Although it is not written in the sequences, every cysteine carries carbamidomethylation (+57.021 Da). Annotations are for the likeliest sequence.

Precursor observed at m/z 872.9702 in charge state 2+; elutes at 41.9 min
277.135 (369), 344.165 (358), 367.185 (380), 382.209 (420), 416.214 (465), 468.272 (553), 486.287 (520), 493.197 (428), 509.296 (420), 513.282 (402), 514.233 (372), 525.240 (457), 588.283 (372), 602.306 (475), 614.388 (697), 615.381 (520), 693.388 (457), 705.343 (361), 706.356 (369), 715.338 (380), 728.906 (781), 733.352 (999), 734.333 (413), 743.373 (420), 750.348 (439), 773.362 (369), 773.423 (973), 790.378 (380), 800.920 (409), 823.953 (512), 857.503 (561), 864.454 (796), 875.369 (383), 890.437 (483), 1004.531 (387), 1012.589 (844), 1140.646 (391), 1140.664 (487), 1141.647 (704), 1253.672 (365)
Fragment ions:
y4: 486.287
y5 +K: 614.388
y9: 1012.589
y10 +Q: 1140.664
b7: 733.352
b8 +G: 790.378
y4-H2O: 468.272
b7-H2O: 715.338
b8-NH3: 773.362
parent-NH3++: 864.454
Suggested sequence: TTSAMLQGVLEKPLEK (uncertain)

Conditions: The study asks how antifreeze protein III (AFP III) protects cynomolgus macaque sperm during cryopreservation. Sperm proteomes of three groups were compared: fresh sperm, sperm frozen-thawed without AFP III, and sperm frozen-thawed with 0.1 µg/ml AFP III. Sample conditions: organism: Macaca fascicularis; material: sperm. The sample was digested using trypsin. Spectrometer: timsTOF Pro.